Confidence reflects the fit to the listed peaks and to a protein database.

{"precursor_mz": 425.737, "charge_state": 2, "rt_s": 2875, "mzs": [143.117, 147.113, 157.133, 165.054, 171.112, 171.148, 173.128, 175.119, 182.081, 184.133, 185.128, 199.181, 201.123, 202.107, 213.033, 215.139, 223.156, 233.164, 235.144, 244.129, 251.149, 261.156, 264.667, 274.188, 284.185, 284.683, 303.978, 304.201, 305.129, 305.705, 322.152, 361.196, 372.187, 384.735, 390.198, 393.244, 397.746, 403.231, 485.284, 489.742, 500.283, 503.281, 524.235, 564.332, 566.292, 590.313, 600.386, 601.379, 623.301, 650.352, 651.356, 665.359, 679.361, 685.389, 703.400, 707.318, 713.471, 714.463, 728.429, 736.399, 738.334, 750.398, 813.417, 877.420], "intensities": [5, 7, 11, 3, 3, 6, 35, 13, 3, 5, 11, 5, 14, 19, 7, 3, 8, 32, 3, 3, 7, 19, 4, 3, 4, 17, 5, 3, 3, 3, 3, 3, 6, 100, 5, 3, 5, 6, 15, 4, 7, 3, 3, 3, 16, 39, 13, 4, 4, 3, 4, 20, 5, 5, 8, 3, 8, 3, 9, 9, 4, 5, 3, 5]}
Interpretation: FLSLENK
Confidence in the match: firm
PTMs: none
Theoretical neutral mass: 849.4596 Da
Bond coverage: 6 of 6
Order not shown by the fragments: none
Peaks accounted for: 590.313 -> b5; 233.164 -> a2; 261.156 -> b2; 703.400 -> y6; 147.113 -> y1; 372.187 -> y3-H2O; 685.389 -> y6-H2O; 390.198 -> y3; 503.281 -> y4; 244.129 -> y2-NH3

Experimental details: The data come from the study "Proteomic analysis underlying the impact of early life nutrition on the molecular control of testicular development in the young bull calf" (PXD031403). The sample is from Bos taurus. Proteins were digested with trypsin. Precursors were fragmented using HCD; instrument: Q Exactive.